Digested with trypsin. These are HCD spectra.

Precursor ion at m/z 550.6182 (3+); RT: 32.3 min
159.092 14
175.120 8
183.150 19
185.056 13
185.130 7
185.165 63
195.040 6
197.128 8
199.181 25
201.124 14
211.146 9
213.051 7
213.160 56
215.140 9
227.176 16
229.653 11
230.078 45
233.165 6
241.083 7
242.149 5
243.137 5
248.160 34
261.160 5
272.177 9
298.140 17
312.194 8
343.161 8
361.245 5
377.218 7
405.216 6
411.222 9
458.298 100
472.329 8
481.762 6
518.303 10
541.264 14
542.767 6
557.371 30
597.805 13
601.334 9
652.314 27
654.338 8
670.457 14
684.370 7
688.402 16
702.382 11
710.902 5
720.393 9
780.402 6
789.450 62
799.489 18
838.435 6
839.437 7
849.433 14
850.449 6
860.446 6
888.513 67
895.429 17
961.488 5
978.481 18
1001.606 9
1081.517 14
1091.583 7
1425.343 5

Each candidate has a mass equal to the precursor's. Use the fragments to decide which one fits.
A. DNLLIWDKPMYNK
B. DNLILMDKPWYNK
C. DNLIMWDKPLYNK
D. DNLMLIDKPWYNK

Result: A, DNLLIWDKPMYNK. b and y ions with a match: 10 for A, 7 for B, 5 for C and 4 for D.

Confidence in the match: 99%
Fragment ions:
  159.092 imm. W
  213.051 b2-NH3
  230.078 b2
  261.160 y2
  343.161 b3
  541.264 y8^2
  597.805 y9^2
  652.314 y5
  654.338 y10^2
  702.382 y11-NH3^2
  780.402 y6
  895.429 y7
  1081.517 y8
Another precursor seems to contribute: KFELTTEEIVPITK [z=3] - y2 248.160, y3 361.245, b3 405.216, y4 458.298, b6 720.393, y7 799.489, b7 849.433, b8 978.481